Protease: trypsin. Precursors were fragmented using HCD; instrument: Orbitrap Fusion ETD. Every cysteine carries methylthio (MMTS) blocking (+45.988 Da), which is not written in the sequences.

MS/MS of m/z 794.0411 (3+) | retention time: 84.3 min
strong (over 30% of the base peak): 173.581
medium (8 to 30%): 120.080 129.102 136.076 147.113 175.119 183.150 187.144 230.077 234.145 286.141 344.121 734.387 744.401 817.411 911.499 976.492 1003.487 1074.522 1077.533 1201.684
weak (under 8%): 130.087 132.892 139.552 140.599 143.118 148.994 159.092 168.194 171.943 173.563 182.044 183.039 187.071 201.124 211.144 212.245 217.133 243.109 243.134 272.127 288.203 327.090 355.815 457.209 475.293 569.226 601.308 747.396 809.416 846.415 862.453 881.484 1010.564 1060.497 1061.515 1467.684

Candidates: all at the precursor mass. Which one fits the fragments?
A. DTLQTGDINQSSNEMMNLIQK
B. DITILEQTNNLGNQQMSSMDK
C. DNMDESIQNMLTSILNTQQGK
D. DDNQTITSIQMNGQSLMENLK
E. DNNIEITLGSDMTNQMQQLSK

The answer is E. Looking at matched b and y ions, we get 1 for A, 1 for B, 2 for C, 2 for D and 11 for E.

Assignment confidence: secure
Identified fragments: 147.113 -> y1; 234.145 -> y2; 475.293 -> y4; 734.387 -> y6; 862.453 -> y7; 976.492 -> y8; 1077.533 -> y9; 1467.684 -> y13; 230.077 -> b2; 344.121 -> b3; 457.209 -> b4; 129.102 -> y1-H2O; 130.087 -> y1-NH3; 1060.497 -> y9-NH3; 327.090 -> b3-NH3; 569.226 -> b5-NH3